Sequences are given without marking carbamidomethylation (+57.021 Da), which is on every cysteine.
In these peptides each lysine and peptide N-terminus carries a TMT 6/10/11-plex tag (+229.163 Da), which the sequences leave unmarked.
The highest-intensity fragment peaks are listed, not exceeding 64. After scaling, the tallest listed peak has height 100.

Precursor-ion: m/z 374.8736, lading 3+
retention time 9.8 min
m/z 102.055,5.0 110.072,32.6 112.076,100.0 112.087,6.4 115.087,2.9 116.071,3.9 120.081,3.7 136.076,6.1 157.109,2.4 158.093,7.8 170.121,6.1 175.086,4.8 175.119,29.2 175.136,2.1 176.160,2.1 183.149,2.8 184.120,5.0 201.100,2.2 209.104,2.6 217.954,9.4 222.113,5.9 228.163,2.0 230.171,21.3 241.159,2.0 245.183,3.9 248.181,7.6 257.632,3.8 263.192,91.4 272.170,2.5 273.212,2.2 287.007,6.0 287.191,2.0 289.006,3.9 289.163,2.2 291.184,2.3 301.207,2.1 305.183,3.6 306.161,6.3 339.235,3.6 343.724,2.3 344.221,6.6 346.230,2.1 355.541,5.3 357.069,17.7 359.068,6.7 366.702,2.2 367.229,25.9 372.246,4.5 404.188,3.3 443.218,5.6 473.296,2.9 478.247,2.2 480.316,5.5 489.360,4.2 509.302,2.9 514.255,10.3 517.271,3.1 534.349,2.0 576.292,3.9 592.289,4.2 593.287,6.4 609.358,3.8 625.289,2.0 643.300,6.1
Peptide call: HLEAHMR
ID confidence: 0.99
Formula: C45[13C]4H80N15[15N]O12S
Calculated mass: 1121.5967 Da
Precursor error: +2.0 ppm
Explained intensity: 35%
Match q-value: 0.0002
Taxon: Rattus norvegicus
Residues the ladder does not order: none
Assignments: 110.072 [immonium H]; 175.119 [y1]; 367.229 [b1]; 230.171 [intact tag]; 514.255 [y4]; 158.093 [y1-NH3]; 112.087 [immonium R-NH3]; 306.161 [y2]; 643.300 [y5]; 222.113 [y3++]; 443.218 [y3]; 480.316 [b2]; 184.120 [b1++]; 102.055 [immonium E]; 257.632 [y4++]; 609.358 [b3]; 305.183 [b3++]; 339.235 [a1]; 157.109 [y1-H2O]; 625.289 [y5-H2O]

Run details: The analysed material came from Rattus norvegicus. Experimental condition: material: adenohypophysis; multiplexed conditions: negative control and GnRH (gonadorelin) treated. The protein sample was treated with trypsin for digestion. Setup: Q Exactive HF, HCD.